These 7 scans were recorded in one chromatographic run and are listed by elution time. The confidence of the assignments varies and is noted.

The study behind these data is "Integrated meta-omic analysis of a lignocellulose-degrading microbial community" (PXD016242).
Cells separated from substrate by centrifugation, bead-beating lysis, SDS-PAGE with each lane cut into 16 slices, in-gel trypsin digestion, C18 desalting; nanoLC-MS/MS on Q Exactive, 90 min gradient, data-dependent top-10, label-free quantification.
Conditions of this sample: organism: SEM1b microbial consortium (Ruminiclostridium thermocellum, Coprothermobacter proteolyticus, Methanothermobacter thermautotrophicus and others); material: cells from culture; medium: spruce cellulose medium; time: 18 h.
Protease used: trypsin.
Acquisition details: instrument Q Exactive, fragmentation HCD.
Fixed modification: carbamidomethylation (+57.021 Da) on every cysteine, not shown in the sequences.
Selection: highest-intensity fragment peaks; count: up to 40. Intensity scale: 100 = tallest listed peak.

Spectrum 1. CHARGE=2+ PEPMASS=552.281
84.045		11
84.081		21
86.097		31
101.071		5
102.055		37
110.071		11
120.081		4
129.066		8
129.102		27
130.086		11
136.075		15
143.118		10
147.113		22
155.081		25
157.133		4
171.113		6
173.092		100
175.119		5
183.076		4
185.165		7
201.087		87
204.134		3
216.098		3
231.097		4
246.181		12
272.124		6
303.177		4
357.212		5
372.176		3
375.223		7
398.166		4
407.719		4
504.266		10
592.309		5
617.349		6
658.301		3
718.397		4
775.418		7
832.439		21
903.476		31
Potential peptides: none found

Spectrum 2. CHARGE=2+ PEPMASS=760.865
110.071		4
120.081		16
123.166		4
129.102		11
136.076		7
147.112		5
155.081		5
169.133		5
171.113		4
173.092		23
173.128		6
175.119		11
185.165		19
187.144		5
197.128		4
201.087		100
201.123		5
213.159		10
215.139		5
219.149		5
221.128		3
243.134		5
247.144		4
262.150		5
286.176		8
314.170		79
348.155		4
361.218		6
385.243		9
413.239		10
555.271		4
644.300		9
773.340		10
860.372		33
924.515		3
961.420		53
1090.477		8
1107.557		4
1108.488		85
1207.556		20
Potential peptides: {"AELVFTSEN[Ammonia-loss]GEVSR": "70%"}
Peak identities: immonium F 120.081, a2 173.092, y1 175.119, internal LV-CO 185.165, b2 201.087, internal LV 213.159, internal EL-CO 215.139, internal VF-CO 219.149, internal EL 243.134, internal VF 247.144, y2 262.150, a3 286.176, b3 314.170, y3 361.218, a4 385.243, b4 413.239, y6 644.300, y7 773.340, y8 860.372, y9 961.420, y10-H2O 1090.477, y10 1108.488, y11 1207.556

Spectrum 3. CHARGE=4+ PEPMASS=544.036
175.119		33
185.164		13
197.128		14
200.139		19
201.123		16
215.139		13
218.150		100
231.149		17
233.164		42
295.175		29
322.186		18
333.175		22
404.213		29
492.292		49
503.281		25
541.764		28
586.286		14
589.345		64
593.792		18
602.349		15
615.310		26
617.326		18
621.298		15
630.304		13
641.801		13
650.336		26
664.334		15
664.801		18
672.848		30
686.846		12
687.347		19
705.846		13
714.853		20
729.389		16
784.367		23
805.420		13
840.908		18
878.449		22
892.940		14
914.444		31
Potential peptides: none found

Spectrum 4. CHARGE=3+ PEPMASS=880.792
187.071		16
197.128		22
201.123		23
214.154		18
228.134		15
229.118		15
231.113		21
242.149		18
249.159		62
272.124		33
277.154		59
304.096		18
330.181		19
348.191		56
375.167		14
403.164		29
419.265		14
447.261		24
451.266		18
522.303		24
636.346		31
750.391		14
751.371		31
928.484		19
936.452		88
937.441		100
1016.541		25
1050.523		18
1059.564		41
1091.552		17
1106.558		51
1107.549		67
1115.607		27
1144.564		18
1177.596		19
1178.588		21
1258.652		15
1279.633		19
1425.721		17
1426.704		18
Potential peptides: {"YIAVLNGVDAVVFTAGIGEN[Deamidated]NAYIR": "85%"}
From protein: Acetate kinase (ackA, O52594)
Peak identities: internal DA 187.071, internal LN 228.134, internal AGI 242.149, a2 249.159, internal GVD 272.124, b2 277.154, b3-H2O 330.181, b3 348.191, a4 419.265, b4 447.261, y3 451.266, y4 522.303, y5 636.346, y6 751.371, b9-NH3 928.484, y8 937.441, b10 1016.541, y9 1050.523, y10 1107.549, b11 1115.607, y11 1178.588, y12 1279.633, y13 1426.704

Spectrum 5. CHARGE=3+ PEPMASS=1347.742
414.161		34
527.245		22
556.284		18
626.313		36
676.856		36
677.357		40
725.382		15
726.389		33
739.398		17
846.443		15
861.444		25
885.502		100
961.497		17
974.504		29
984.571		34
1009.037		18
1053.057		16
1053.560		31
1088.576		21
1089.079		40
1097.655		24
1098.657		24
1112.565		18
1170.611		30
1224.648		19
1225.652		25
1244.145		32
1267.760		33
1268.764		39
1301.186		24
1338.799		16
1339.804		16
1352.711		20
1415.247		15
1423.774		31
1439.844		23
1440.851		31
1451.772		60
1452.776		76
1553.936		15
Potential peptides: {"RVENLYAQHIQVPGDISIAAYFITAGLIVPNSDIVIK isolated at M+3": "90%"}
From protein: 3-phosphoshikimate 1-carboxyvinyltransferase (aroA, A3DGD9)
Peak identities: internal PNSD 414.161, internal PNSDI 527.245, b9^2+ 556.284, internal PNSDIV 626.313, b11^2+ 676.856, b11^2+ 13C 677.357, b12^2+ 726.389, b7 846.443, y8 885.502, b8 974.504, y9 984.571, b19^2+ 1053.057, b19^2+ 13C 1053.560, b20^2+ 1088.576, b20^2+ 13C 1089.079, y10 1097.655, y10 13C 1098.657, b10 1224.648, b10 13C 1225.652, y12 1267.760, y12 13C 1268.764, y13 1338.799, y13 13C 1339.804, b11 1352.711, a12 1423.774, y14 1439.844, y14 13C 1440.851, b12 1451.772, b12 13C 1452.776

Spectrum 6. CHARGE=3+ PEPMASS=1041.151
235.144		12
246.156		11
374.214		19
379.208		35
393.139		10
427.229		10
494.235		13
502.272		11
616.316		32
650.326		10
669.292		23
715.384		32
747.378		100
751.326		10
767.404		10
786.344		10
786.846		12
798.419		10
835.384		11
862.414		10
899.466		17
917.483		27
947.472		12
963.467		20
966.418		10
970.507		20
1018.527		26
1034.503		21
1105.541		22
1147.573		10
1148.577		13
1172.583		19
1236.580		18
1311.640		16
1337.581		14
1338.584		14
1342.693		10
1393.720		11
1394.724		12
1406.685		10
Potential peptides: {"VYGTDDLAMWNAYAAAGLMAATM[Oxidation]VNQGAAR isolated at M+2": "90%"}
From protein: Methyl-coenzyme M reductase I subunit beta (mcrB, O27236)
Peak identities: a2 235.144, y2 246.156, y4 374.214, y5 502.272, y6 616.316, y7 715.384, y8-CH4SO 798.419, b8 835.384, y8 862.414, y9-CH4SO 899.466, y9 963.467, b9 966.418, y10-CH4SO 970.507, y10 1034.503, y11 1105.541, y12-CH4SO 1172.583, y12 1236.580, b12 1337.581, b12 13C 1338.584, y14-CH4SO 1342.693, y14 1406.685

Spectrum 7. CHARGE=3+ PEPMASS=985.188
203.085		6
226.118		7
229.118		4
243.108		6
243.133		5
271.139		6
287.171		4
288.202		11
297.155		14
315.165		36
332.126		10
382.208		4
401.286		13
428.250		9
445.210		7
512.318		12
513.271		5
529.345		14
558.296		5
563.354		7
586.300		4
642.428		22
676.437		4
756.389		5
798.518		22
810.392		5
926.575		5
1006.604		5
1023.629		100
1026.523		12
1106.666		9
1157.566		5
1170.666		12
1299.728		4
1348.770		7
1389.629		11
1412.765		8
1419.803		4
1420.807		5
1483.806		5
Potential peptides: {"AMELLPLGPVVIIDTPGIDDEGTLGEMR isolated at M+2": "55%"}
Peak identities: b2 203.085, b3 332.126, b4 445.210, b5 558.296, y13 1389.629